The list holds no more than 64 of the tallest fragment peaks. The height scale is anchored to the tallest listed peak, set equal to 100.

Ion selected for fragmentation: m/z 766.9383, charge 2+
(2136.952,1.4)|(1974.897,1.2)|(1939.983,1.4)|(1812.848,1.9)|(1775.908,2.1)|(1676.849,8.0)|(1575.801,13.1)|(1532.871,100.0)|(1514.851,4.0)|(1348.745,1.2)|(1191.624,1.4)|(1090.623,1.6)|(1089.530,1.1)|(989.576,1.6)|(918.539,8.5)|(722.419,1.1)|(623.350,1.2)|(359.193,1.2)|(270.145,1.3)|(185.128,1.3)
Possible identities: {"IPLPAGYR(+10)EEIVR(+10)": "60%"}
Neutral mass: 1531.862 Da
Peak identities:
| m/z | ion |
|---|---|
| 185.128 | y1 |
| 989.576 | b9-H2O |
| 1191.624 | y10-H2O |
| 1348.745 | b12 |
| 1532.871 | prec |

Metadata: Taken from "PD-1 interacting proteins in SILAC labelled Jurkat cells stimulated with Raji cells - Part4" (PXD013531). This sample is of Homo sapiens origin. Sample details: strain: Jurkat T cells with heavy-labelled Raji B cells; material: PD-1-OST affinity-purified complexes from cell lysate; extract: Strep-Tactin affinity purification. Protein digestion was performed with trypsin. Note that the instrument was Orbitrap Fusion Lumos. Peaks come from MaxQuant's processed lists, in which most multiply charged fragments are given as 1+.